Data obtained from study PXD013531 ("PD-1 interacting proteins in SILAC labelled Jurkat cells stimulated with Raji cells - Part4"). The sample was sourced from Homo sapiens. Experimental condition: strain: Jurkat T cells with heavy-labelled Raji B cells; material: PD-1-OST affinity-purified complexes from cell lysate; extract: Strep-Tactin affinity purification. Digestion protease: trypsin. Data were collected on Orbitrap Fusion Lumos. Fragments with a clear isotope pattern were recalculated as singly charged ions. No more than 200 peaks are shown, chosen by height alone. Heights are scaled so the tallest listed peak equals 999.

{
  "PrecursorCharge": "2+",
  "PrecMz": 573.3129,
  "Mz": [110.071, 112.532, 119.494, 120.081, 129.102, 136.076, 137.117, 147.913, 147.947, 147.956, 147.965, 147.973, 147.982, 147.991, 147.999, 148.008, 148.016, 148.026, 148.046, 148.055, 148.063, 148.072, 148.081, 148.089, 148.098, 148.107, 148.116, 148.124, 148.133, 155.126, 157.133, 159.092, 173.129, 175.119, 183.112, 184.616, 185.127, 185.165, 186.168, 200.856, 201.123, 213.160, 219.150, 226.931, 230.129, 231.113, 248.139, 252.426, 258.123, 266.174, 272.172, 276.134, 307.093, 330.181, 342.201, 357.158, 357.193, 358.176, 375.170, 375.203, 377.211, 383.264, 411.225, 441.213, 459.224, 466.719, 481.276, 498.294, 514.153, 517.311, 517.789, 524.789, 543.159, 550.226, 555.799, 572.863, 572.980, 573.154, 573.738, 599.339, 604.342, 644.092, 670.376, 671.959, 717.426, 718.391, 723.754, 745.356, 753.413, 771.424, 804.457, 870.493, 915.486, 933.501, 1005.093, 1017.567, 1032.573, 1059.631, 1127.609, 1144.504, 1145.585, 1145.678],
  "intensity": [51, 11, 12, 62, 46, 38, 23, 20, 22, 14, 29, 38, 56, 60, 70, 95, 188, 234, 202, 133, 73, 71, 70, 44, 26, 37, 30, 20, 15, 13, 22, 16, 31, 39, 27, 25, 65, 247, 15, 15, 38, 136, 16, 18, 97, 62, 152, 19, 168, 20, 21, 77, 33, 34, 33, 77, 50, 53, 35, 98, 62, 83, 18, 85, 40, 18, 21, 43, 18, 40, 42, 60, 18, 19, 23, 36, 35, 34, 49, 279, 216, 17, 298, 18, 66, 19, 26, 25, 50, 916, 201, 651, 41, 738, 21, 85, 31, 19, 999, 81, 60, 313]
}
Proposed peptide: QFVTATDVVR(+10)
Confidence in the match: 99%
Formula: C44[13C]6H82N10[15N]4O16
Calculated monoisotopic mass: 1144.6116 Da
Error: -0.3 ppm
Backbone bonds with an ion: 8 of 9
Protein match: Plastin-2 (LCP1, P13796)
Protein positions: 348-357
Order taken from the database: none
Peak assignments:
- immonium F, 120.081
- y1, 185.127
- a2, 248.139
- b2-H2O, 258.123
- b2, 276.134
- b3-H2O, 357.193
- b3-NH3, 358.176
- b3, 375.203
- y7-H2O²⁺, 377.211
- y3, 383.264
- b4-NH3, 459.224
- y4, 498.294
- y5, 599.339
- y6, 670.376
- b7-H2O, 745.356
- y7-H2O, 753.413
- y7, 771.424
- y8, 870.493
- y9, 1017.567